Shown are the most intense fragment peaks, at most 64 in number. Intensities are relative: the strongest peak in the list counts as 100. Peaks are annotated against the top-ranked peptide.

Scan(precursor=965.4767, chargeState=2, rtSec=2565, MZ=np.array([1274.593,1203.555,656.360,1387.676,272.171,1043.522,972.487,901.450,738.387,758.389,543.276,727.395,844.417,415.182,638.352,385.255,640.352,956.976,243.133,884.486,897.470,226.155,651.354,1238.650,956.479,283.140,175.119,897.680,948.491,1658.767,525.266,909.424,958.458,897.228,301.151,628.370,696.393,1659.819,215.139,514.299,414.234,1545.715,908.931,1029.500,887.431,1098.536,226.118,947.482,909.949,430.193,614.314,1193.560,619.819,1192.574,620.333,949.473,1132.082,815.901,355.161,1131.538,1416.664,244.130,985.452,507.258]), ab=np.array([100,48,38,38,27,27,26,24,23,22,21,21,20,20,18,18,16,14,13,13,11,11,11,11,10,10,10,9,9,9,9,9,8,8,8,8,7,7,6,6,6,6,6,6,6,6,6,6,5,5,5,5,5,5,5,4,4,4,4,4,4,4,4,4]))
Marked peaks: y11 at 1274.593 | y10 at 1203.555 | b6 at 656.360 | y12 at 1387.676 | y2 at 272.171 | y9 at 1043.522 | y8 at 972.487 | y7 at 901.450 | y6 at 738.387 | y13(2+) at 758.389 | b5 at 543.276 | b7 at 727.395 | y15(2+) at 844.417 | b4 at 415.182 | b6-H2O at 638.352 | y3 at 385.255 | p-H2O(2+) isotope at 956.976 | b2 at 243.133 | y5 at 651.354 | p-H2O(2+) at 956.479 | y1 at 175.119 | b15 at 1658.767 | b5-H2O at 525.266 | b9 at 958.458 | int GDK at 301.151 | a2 at 215.139 | y4 at 514.299 | int GDKI at 414.234 | y16(2+) at 908.931 | b10 at 1029.500 | b8 at 887.431 | int EGDK at 430.193 | b11 at 1192.574 | y14(2+) at 815.901 | b13 at 1416.664 | int DK at 244.130
Putative IDs:
  IEGDKIAC[Carbamidomethyl]AAYSHELPR 0.99
Precursor mass error: -1.3 ppm
Explained intensity: 76%
Species: Nasonia vitripennis
Order not shown by the fragments: none

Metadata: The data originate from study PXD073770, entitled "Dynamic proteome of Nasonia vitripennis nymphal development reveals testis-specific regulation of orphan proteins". Organism(s): Nasonia vitripennis. Enzymatic digestion was performed using trypsin. MS instrument: Q Exactive HF.